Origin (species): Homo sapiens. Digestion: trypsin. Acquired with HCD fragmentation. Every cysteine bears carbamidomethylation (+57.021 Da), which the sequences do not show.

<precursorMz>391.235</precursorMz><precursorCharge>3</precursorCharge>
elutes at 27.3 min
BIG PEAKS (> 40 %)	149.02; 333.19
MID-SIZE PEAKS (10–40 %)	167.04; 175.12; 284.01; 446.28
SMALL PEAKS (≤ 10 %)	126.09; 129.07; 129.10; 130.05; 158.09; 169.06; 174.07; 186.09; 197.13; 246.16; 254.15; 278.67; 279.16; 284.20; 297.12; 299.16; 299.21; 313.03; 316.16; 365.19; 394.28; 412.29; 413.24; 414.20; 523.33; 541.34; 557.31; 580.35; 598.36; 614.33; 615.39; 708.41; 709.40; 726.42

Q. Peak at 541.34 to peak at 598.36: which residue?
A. The step is 57.02; glycine (G) has residue mass 57.02 and matches it.

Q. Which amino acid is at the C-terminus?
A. Arginine, i.e. R.

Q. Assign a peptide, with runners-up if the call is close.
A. (ac)-KKLEGQISAR (prob. 0.95)

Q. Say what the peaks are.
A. y1-NH3 at 158.09; y1 at 175.12; int. GQ at 186.09; y2 at 246.16; y5-H2O++ at 278.67; b2 at 299.21; y3-NH3 at 316.16; y3 at 333.19; b3-H2O at 394.28; b3 at 412.29; y4 at 446.28; b4-H2O at 523.33; b4 at 541.34; y5-NH3 at 557.31; b5-H2O at 580.35; b5 at 598.36; y6-NH3 at 614.33; b6-H2O at 708.41; b6-NH3 at 709.40; b6 at 726.42

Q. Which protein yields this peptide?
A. Oxidized low-density lipoprotein receptor 1 (OLR1, P78380), residues 79 to 88.

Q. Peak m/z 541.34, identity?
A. m/z 541.34 corresponds to b4, i.e. the first 4 residues (KKLE), charge 1+.

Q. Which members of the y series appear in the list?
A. y1, y2, y3 and y4.

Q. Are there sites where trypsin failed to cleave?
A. No cut occurred after K1 and K2, so the count is 2.